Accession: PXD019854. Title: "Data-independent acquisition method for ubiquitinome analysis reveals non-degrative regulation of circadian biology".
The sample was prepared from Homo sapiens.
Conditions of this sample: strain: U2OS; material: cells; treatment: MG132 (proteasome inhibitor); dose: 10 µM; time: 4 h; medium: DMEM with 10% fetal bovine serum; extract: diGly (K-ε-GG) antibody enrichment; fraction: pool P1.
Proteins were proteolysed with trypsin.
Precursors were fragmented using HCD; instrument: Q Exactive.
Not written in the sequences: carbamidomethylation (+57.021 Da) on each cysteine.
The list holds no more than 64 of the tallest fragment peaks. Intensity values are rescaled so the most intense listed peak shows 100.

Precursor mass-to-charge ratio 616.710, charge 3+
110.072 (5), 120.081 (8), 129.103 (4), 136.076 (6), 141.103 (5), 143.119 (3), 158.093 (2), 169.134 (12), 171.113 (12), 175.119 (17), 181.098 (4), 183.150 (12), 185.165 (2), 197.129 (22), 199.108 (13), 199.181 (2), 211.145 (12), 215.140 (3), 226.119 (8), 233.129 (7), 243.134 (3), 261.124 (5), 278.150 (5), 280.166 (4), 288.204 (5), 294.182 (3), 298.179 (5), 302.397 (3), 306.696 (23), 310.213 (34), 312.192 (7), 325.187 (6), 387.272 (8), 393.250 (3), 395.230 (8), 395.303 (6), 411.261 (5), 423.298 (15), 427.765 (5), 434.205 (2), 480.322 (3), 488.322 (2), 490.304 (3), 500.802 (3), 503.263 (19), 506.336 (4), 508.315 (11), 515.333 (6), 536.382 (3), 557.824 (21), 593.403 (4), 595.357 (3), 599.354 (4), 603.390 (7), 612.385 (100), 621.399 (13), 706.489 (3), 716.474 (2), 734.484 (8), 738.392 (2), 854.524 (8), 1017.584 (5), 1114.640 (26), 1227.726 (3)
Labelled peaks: 175.119: y1 +R, 288.204: y2 +I, 387.272: y3 +V, 515.333: y4 +Q, 612.385: y5 +P, 306.696: y5++, 854.524: y6 +K(+114.04), 427.765: y6++, 1017.584: y7 +Y, 1114.640: y8 +P, 557.824: y8++, 1227.726: y9 +L, 211.145: b2 +LP, 312.192: b3 +T, 508.315: b5 +PV, 621.399: b6 +L, 734.484: b7 +L, 158.093: y1-NH3, 595.357: y5-NH3, 298.179: y5-NH3++, 294.182: b3-H2O, 490.304: b5-H2O, 603.390: b6-H2O, 716.474: b7-H2O, 183.150: a2, 480.322: a5, 593.403: a6, 706.489: a7, 169.134: internal PV-CO, 171.113: internal PT-CO, 181.098: internal PT-H2O, 197.129: internal PV, 199.108: internal PT, 226.119: internal PQ, 233.129: internal PY-CO, 261.124: internal PY, 310.213: internal PVL, 325.187: internal PQV, 395.230: internal PTPV, 411.261: internal TPVL, 423.298: internal PVLL, 503.263: internal PYK(+114.04), 136.076: immonium Y
Proposed peptides:
1. LPTPVLLPYK(+114.04)PQVIR - 0.99
PTMs: a diglycine remnant of ubiquitin on K10
Chemical formula: C88H146N22O21
Explained intensity: 86%
Cleavages seen: 12 of 14
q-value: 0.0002
From protein: MMS19 nucleotide excision repair protein homolog (MMS19, Q96T76)
Location: 984-998